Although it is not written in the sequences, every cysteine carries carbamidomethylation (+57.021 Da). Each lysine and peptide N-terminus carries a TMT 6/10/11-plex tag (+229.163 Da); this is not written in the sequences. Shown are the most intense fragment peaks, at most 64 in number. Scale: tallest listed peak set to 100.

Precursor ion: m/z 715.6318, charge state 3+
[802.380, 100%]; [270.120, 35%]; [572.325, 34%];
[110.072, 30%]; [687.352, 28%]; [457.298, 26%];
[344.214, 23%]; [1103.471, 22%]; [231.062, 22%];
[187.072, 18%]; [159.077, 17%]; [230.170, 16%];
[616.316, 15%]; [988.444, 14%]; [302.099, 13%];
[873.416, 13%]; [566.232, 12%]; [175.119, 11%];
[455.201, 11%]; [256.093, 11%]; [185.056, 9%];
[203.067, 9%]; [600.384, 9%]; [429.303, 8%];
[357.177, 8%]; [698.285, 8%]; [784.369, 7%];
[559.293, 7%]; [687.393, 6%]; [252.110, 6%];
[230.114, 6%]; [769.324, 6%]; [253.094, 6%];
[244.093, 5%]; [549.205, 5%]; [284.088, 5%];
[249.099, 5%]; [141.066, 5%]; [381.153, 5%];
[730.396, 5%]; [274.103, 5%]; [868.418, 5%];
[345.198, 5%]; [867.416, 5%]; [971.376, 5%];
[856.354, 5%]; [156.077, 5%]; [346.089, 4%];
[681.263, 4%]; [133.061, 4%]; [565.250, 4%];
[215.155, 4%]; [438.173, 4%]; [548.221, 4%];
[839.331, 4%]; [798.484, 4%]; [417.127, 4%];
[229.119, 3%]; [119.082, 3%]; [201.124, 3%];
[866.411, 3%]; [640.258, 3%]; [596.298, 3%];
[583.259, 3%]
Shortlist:
  NIDDDADDADSADQGQHN [almost certain]
Modified residues: only the fixed ones
Formula: C80[13C]4H126N25[15N]O40
Monoisotopic mass: 2143.8729 Da
Explained intensity: 81%
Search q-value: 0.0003
From protein: Chromosomal protein D1 (D1, P22058)
Residues: 289-306
Species: Drosophila melanogaster
Measured neutral mass: 2143.874 Da
Cleavage: one end was not made by the enzyme
Stretches of unproven order: G15-Q16
Identified fragments: imm(H) at 110.072, y1 at 133.061, internal SA-H2O at 141.066, internal SA at 159.077, internal DS-H2O at 185.056, internal DA at 187.072, internal ID-CO at 201.124, internal DS at 203.067, internal ID at 229.119, intact tag at 230.170, internal DD at 231.062, internal DQ at 244.093, y2-H2O at 252.110, y2-NH3 at 253.094, internal ADS-H2O at 256.093, y2 at 270.120, internal ADS at 274.103, internal DDA at 302.099, b1 at 344.214, internal DDD at 346.089, y3-NH3 at 381.153, internal DDDA at 417.127, a2 at 429.303, y4-NH3 at 438.173, y4 at 455.201, b2 at 457.298, y5-NH3 at 566.232, b3 at 572.325, y5 at 583.259, y6-NH3 at 681.263, b4 at 687.352, y6 at 698.285, y7 at 769.324, b5-H2O at 784.369, b5 at 802.380, y8-NH3 at 839.331, y8 at 856.354, b6 at 873.416, y9 at 971.376, b7 at 988.444, b8 at 1103.471

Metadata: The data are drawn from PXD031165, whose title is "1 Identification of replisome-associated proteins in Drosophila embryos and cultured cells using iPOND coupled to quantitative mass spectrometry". Taxonomy: Drosophila melanogaster. Experimental condition: extract: iPOND streptavidin pull-down of EdU-labelled nascent chromatin; multiplexed conditions: EdU pulse and thymidine chase replicates. Enzymatic digestion was performed using trypsin. The technique used to fragment the peptides was HCD.